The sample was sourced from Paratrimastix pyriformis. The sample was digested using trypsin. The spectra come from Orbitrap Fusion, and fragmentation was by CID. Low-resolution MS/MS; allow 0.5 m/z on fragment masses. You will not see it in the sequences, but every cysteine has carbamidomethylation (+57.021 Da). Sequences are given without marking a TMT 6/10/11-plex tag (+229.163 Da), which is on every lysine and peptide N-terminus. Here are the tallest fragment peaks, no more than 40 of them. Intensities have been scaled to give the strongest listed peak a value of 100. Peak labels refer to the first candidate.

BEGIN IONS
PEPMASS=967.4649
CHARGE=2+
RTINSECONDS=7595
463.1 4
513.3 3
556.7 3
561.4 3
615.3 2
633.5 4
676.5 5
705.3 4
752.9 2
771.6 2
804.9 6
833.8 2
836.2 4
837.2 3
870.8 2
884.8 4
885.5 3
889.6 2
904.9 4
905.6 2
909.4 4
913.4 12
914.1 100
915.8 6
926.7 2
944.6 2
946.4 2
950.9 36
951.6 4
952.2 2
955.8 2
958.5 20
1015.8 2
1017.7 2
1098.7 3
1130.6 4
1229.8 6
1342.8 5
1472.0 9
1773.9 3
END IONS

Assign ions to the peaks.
{"463.1": "y3", "561.4": "b3", "705.3": "y5", "804.9": "b12²⁺", "958.5": "parent-H2O²⁺", "1017.7": "b7", "1130.6": "b8", "1229.8": "b9", "1342.8": "b10", "1472.0": "b11"}

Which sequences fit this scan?
MEAPEETLVLEHCF
Probability correct: 0.99

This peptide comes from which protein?
77 kDa echinoderm microtubule-associated protein (PAPYR_3191, A0ABQ8UN01), residues 65 to 78.

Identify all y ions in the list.
y3 and y5.